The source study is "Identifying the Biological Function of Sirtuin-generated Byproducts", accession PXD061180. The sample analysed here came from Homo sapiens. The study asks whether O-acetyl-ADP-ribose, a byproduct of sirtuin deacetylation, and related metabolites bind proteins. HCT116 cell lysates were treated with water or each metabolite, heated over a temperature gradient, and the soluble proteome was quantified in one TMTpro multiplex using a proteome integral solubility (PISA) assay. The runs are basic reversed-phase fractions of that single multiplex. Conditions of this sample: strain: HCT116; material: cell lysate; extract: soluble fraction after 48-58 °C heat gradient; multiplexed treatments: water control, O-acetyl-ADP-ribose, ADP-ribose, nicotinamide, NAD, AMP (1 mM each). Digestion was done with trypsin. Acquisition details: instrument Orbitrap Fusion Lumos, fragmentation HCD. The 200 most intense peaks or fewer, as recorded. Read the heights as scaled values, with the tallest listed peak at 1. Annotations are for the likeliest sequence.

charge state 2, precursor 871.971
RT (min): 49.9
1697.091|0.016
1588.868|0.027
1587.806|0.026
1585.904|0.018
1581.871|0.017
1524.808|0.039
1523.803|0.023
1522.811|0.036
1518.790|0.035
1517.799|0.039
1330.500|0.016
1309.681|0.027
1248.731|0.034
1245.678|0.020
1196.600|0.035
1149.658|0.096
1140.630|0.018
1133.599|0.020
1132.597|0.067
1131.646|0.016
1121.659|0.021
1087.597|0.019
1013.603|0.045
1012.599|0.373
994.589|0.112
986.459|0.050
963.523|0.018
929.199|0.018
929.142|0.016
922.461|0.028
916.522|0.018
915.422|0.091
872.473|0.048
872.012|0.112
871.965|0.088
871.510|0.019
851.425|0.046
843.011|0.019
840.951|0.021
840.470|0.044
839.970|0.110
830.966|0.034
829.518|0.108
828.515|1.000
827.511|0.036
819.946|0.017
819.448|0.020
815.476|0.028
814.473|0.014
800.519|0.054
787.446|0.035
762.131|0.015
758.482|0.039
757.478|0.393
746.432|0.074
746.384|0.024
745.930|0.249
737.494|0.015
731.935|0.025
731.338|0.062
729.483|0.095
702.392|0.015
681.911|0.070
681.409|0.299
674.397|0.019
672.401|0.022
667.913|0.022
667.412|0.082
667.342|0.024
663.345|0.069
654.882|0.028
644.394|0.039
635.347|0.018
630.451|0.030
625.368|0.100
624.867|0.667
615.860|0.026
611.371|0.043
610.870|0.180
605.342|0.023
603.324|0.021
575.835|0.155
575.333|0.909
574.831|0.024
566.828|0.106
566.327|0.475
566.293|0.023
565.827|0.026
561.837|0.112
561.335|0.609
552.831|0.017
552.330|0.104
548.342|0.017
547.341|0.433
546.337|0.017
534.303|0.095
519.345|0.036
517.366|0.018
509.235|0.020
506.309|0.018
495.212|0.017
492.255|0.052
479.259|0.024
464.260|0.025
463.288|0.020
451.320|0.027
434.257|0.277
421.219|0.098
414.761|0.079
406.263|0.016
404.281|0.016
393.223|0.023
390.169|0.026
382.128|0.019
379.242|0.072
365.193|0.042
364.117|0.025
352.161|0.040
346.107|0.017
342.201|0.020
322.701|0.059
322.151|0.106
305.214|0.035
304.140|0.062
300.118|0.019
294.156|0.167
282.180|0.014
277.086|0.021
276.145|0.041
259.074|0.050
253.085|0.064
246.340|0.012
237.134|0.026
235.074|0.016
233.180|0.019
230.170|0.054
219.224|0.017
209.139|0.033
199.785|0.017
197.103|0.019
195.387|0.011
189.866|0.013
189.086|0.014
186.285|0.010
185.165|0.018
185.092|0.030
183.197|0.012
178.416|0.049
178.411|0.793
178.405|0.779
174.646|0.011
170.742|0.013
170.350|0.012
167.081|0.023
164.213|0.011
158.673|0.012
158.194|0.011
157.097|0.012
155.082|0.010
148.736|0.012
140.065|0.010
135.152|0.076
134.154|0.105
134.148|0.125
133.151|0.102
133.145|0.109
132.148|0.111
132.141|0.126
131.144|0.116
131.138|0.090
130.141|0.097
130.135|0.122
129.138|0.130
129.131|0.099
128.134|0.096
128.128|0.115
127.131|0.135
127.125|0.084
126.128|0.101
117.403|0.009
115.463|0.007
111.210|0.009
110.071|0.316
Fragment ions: H immonium = 110.071, reporter = 126.128, reporter = 127.125, reporter = 127.131, reporter = 128.128, reporter = 128.134, reporter = 129.131, reporter = 129.138, reporter = 130.135, reporter = 130.141, reporter = 131.138, reporter = 131.144, reporter = 132.141, reporter = 132.148, reporter = 133.145, reporter = 133.151, reporter = 134.148, reporter = 134.154, reporter = 135.152, int. PS-CO = 157.097, int. PS-H2O = 167.081, int. PS = 185.092, y2-CH4SO = 189.086, int. HV-CO = 209.139, y2-H2O = 235.074, int. HV = 237.134, y2 = 253.085, int. EM(ox)-H2O = 259.074, int. EM(ox) = 277.086, int. PIA = 282.180, int. PSH-H2O = 304.140, tag ion = 305.214, int. PSH = 322.151, int. VIE = 342.201, y3-H2O = 364.117, y3 = 382.128, int. IEM(ox) = 390.169, a1 = 406.263, int. PSHV = 421.219, b1 = 434.257, int. HVIE = 479.259, y4 = 495.212, a2 = 519.345, int. PSHVI = 534.303, b2 = 547.341, b2 isotope = 548.342, b8-H2O²⁺ = 566.327, b8-H2O²⁺ isotope = 566.828, b8²⁺ = 575.333, b8²⁺ isotope = 575.835, int. PIAPSH = 603.324, b9-H2O²⁺ = 615.860, b9²⁺ = 624.867, b9²⁺ isotope = 625.368, b3 = 644.394, int. PSHVIE = 663.345, y6-CH4SO = 667.342, b10-H2O²⁺ = 672.401, b10²⁺ = 681.409, b10²⁺ isotope = 681.911, a4 = 729.483, y6 = 731.338, b11²⁺ = 745.930, b11²⁺ isotope = 746.432, b4 = 757.478, b4 isotope = 758.482, a5 = 800.519, b12²⁺ = 819.448, b12²⁺ isotope = 819.946, b5 = 828.515, b5 isotope = 829.518, prec-CH4SO²⁺ = 839.970, prec-CH4SO²⁺ isotope = 840.470, y8-CH4SO = 851.425, prec²⁺ = 871.965, prec²⁺ isotope = 872.473, y8 = 915.422, y9-CH4SO = 922.461, y9 = 986.459, b7-H2O = 994.589, b7 = 1012.599, b7 isotope = 1013.603, a8 = 1121.659, b8-H2O = 1131.646, y11-CH4SO = 1132.597, y11-CH4SO isotope = 1133.599, b8 = 1149.658, y11 = 1196.600, y12-CH4SO = 1245.678, b9 = 1248.731, y12 = 1309.681
Ranking:
  (tmtpro)-ELPIAPSHVIEM(ox)S [99%]
Modified residues: a TMTpro tag on the N-terminus and oxidation on M12 | Chemical formula: C71[13C]7H128N16[15N]2O24S | Monoisotopic mass: 1741.9245 Da | Explained intensity: 68% | Backbone bonds with an ion: 11 of 12 | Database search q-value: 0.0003 | From protein: RNA-binding protein 33 (RBM33, Q96EV2) | Taxon: Homo sapiens | Measured neutral mass: 1741.927 Da | Termini: one end was not made by the enzyme | Residues whose order the peaks leave open: P6-S7